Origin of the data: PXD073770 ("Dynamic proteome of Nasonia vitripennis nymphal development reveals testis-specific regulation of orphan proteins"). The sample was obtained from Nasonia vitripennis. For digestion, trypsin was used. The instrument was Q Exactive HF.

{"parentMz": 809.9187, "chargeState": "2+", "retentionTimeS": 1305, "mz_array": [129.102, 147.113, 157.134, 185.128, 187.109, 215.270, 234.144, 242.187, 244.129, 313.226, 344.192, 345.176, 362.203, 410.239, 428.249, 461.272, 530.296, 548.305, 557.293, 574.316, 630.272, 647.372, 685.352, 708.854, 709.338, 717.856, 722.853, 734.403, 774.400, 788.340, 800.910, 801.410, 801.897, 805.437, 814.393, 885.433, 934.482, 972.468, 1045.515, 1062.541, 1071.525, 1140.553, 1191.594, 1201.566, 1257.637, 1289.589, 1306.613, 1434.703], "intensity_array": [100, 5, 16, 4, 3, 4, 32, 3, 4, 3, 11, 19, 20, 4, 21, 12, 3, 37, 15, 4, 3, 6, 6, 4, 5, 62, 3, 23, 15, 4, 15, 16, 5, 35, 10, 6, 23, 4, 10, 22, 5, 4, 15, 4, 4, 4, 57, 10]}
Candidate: ALKDEQEASVSVQSK, 99%
Modified residues: none
Molecular formula: C67H115N19O27
Monoisotopic mass: 1617.8210 Da
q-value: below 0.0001
Measured neutral mass: 1617.823 Da
Peak annotations: 129.102 y1-H2O | 147.113 y1 | 157.134 a2 | 185.128 b2 | 187.109 internal-SV | 234.144 y2 | 242.187 internal-LK | 244.129 internal-KD | 313.226 b3 | 344.192 y3-H2O | 345.176 y3-NH3 | 362.203 y3 | 410.239 b4-H2O | 428.249 b4 | 461.272 y4 | 530.296 y5-H2O | 548.305 y5 | 557.293 b5 | 647.372 y6 | 685.352 b6 | 708.854 y13-H2O^2+ | 709.338 y13-NH3^2+ | 717.856 y13^2+ | 734.403 y7 | 774.400 y14^2+ | 800.910 prec-H2O^2+ | 801.410 prec-NH3^2+ | 805.437 y8 | 814.393 b7 | 885.433 b8 | 934.482 y9 | 972.468 b9 | 1045.515 y10-NH3 | 1062.541 y10 | 1071.525 b10 | 1140.553 b11-H2O | 1191.594 y11 | 1257.637 b12 | 1289.589 y12-NH3 | 1306.613 y12 | 1434.703 y13